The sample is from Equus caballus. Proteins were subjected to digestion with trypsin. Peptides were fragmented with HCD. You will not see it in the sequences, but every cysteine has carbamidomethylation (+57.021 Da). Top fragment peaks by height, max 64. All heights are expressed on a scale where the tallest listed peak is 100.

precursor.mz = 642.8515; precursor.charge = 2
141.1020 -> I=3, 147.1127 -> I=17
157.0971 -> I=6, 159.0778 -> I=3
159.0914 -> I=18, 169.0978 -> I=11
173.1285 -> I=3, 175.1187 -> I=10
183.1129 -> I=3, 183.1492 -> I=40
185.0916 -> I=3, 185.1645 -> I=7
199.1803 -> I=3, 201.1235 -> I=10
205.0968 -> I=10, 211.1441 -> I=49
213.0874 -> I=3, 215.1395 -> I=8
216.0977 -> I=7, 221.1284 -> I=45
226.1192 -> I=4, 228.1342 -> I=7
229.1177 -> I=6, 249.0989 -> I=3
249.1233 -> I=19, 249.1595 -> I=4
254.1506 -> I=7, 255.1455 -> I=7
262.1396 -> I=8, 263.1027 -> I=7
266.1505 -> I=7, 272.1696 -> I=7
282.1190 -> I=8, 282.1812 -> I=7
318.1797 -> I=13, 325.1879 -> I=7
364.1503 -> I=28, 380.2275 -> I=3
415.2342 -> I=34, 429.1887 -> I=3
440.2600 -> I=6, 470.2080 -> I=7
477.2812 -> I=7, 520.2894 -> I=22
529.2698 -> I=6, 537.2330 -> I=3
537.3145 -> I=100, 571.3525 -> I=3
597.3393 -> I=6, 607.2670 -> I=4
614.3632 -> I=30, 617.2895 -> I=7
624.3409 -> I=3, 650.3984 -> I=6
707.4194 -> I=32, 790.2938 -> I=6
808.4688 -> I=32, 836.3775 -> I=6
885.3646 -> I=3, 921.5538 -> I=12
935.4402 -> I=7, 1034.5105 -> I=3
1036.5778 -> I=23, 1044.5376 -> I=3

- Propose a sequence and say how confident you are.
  {"TFDLTGIPPAPR": "secure"}

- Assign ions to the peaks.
  141.1020 int PA-CO | 159.0778 int TG | 169.0978 int PA | 175.1187 y1 | 183.1492 int IP-CO | 201.1235 int DL-CO | 211.1441 int IP | 215.1395 int LT | 221.1284 a2 | 229.1177 int DL | 249.1233 b2 | 255.1455 y2-NH3 | 263.1027 int FD | 266.1505 int PPA | 272.1696 y2 | 364.1503 b3 | 440.2600 y4 | 520.2894 y5-NH3 | 537.3145 y5 | 617.2895 b6-H2O | 650.3984 y6 | 707.4194 y7 | 808.4688 y8 | 921.5538 y9 | 1036.5778 y10

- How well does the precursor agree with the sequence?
  The calculated m/z is 642.8510, so the error is +0.8 ppm.

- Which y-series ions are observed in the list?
  y1, y2, y4, y5, y6, y7, y8, y9 and y10.

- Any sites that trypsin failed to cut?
  Zero.

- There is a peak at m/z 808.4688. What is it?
  That peak, m/z 808.4688, is y8: the last 8 residues (TGIPPAPR), charge 1+.